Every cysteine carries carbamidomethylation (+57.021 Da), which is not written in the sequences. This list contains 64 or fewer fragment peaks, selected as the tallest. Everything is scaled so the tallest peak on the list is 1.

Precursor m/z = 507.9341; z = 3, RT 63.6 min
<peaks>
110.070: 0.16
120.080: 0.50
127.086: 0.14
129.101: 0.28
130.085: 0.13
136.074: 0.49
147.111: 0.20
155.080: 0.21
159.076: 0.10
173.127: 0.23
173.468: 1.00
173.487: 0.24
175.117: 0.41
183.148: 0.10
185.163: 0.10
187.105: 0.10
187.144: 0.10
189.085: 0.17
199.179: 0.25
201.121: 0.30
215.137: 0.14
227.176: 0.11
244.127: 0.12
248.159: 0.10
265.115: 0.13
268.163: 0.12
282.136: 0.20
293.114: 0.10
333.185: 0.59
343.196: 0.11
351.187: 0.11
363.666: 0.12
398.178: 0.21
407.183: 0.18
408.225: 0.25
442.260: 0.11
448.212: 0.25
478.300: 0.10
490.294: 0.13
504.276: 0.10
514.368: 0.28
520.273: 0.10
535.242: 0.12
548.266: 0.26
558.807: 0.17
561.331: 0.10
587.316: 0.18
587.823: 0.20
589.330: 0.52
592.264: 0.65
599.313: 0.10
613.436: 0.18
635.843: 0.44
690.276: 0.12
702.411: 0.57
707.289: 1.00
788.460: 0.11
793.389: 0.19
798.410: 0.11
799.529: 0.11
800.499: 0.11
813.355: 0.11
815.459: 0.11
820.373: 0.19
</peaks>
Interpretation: KDVVFLLDGSDGTR
Est. probability: 99%
Monoisotopic mass: 1520.7835 Da
Precursor mass error: -2.0 ppm
Bond coverage: 11 of 13
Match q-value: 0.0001
Observed mass: 1520.780 Da
Residues the ladder does not order: K1-D2, G12-T13
Peaks accounted for:
  120.080 immonium F
  175.117 y1
  244.127 b2
  333.185 y3
  343.196 b3
  442.260 b4
  448.212 y4
  535.242 y5
  561.331 a5
  589.330 b5
  592.264 y6
  702.411 b6
  707.289 y7
  820.373 y8

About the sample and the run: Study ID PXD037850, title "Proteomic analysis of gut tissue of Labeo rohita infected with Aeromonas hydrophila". The sample was obtained from Labeo rohita. Experimental condition: material: intestine tissue; treatment: vehicle (PBS injection); time: 48 hours post infection. Proteolysis was carried out with trypsin. Run on Orbitrap Fusion, fragmented with HCD.